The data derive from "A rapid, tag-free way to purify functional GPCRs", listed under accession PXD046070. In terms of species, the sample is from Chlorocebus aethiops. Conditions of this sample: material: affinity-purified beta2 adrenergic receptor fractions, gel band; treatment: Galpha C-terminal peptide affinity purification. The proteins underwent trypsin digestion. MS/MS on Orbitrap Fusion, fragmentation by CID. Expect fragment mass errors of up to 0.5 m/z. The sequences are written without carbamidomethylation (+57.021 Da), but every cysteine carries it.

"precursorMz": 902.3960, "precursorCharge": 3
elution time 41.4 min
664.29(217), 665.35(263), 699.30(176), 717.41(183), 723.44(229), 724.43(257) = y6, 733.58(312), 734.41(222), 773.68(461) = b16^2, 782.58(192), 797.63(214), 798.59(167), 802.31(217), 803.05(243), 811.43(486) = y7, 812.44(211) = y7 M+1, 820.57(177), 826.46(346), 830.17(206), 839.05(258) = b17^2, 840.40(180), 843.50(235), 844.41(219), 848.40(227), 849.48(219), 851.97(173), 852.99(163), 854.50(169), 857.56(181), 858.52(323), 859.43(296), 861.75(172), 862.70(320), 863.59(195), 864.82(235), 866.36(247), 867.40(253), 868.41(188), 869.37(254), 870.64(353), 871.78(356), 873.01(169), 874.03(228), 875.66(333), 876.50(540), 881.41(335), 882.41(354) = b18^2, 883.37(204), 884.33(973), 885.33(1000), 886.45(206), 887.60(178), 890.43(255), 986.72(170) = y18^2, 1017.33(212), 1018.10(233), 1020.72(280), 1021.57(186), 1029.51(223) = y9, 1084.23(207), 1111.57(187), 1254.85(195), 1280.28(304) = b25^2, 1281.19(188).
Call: GGNVGYGEPSDQADVVMSMSTDDFVK
Posterior probability: 0.60
Could also be: n/a
Observed mass: 2704.166 Da